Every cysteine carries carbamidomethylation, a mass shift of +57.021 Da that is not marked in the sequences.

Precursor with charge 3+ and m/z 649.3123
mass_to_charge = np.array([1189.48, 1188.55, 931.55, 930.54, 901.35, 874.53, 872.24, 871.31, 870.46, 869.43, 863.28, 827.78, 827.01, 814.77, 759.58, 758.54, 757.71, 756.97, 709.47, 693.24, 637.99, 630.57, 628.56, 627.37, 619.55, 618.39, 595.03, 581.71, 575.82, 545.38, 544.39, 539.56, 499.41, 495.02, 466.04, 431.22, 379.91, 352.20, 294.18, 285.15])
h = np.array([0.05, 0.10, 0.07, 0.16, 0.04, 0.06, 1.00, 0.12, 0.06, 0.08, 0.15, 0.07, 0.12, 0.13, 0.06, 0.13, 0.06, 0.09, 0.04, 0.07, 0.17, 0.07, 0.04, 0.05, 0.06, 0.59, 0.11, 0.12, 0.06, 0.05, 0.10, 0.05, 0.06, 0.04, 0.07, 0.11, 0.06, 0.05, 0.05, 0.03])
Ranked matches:
  GFNDKFCFGDITIHFK (0.99)
Elemental formula: C91H128N22O24S; Calculated monoisotopic mass: 1944.9193 Da; Precursor error: -2.1 ppm; Explained intensity: 42%; Bonds covered: 10 of 15; Source protein: PDZ domain-containing protein 8 (Pdzd8, B9EJ80); Taxon: Mus musculus
Interpreted peaks:
mz,ion
930.54,y8
814.77,y13^2+
758.54,y6
871.31,y14^2+
827.01,b14^2+
581.71,y14^3+
431.22,y3
595.03,b10^2+
1188.55,b10
544.39,y4
756.97,y12^2+
869.43,b7
931.55,y8 isotope
466.04,y8^2+
379.91,y6^2+
870.46,b7 isotope
759.58,y6 isotope
627.37,y5-H2O
1189.48,b10 isotope
294.18,y2
539.56,y9^2+
709.47,b6

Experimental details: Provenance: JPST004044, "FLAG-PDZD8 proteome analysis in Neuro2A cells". This sample is of Mus musculus origin. The sample: strain: Neuro2A; material: cells; extract: FLAG immunoprecipitate. Proteins were digested with trypsin. Source instrument: LTQ Orbitrap. Fragment masses are of low resolution, good to about 0.5 m/z.